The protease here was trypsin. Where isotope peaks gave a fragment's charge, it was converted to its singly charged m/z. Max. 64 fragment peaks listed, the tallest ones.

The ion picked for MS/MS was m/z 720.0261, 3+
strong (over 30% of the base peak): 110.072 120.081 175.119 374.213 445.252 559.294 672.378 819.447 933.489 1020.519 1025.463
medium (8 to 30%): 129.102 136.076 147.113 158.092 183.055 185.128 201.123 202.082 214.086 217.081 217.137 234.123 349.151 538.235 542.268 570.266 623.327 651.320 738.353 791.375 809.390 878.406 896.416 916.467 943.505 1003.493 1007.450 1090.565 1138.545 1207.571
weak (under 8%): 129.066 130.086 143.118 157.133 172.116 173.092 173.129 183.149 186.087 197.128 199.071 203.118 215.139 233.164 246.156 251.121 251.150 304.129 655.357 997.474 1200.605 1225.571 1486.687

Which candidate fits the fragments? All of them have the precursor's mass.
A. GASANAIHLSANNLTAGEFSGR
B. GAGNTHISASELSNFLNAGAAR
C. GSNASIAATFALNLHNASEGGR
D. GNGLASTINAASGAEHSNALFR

Which one? B, GAGNTHISASELSNFLNAGAAR.

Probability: 99%
Ions assigned: 559.294 -> y6+, 672.378 -> y7+, 120.081 -> immonium F, 1025.463 -> b11+, 1020.519 -> y10+, 819.447 -> y8+, 374.213 -> y4+, 175.119 -> y1+, 445.252 -> y5+, 110.072 -> immonium H, 933.489 -> y9+, 651.320 -> b7+, 1007.450 -> b11-H2O+, 878.406 -> b10-H2O+, 1003.493 -> y10-NH3+, 896.416 -> b10+, 538.235 -> b6+, 542.268 -> y6-NH3+, 809.390 -> b9+, 202.082 -> internal-SN, 791.375 -> b9-H2O+, 1138.545 -> b12+, 1207.571 -> b13-H2O+, 217.081 -> internal-SE, 201.123 -> internal-IS, 738.353 -> b8+, 623.327 -> a7+, 916.467 -> y9-NH3+, 158.092 -> a3+, 349.151 -> internal-SNF, 1225.571 -> b13+, 129.066 -> b2+, 246.156 -> y2+, 251.150 -> internal-HI, 199.071 -> internal-SE-H2O, 173.129 -> internal-IS-CO, 997.474 -> a11+, 186.087 -> b3+, 1486.687 -> b15+, 655.357 -> y7-NH3+